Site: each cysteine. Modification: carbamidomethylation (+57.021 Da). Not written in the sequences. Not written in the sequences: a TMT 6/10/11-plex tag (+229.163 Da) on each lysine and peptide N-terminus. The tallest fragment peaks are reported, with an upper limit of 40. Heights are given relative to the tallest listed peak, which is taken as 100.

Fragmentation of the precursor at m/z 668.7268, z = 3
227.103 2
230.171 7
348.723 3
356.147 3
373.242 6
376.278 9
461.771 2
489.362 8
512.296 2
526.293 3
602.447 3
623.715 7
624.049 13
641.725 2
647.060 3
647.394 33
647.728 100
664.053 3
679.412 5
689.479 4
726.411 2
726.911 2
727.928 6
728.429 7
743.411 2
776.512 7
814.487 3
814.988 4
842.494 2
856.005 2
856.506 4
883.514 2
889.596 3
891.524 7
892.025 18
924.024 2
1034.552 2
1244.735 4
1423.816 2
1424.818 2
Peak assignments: [(230.171, "cleaved tag"), (376.278, "y1+"), (489.362, "y2+"), (602.447, "y3+"), (647.394, "p-CH4SO+++"), (689.479, "y4+"), (743.411, "b4-NH3+"), (776.512, "y5+"), (814.487, "y12++"), (814.988, "y12++ isotope"), (889.596, "y6+"), (1244.735, "y9+")]
Shortlist:
  M[Oxidation]NLRPEEISSIIK (90%)
Chemical formula: C82[13C]8H156N20[15N]2O26S
Calculated monoisotopic mass: 2003.1491 Da
Intensity explained: 29%
Protein match: ATP synthase subunit alpha (atpA, B8FZ36)
Location: 1-13
Measured neutral mass: 2003.159 Da
Order taken from the database: N2-R4, P5-E7

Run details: The specimen is from Desulfitobacterium hafniense DCB-2. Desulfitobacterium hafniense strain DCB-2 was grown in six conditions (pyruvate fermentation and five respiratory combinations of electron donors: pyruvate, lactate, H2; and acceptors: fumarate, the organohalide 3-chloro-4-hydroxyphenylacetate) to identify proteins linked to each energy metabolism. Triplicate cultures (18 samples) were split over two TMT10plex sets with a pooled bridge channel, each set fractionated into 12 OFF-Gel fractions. Recorded for this sample: strain: DCB-2; material: cells; extract: OFF-Gel peptide fraction; fraction: 04. Protease: trypsin. Spectra from Orbitrap Fusion Lumos, fragmentation method HCD.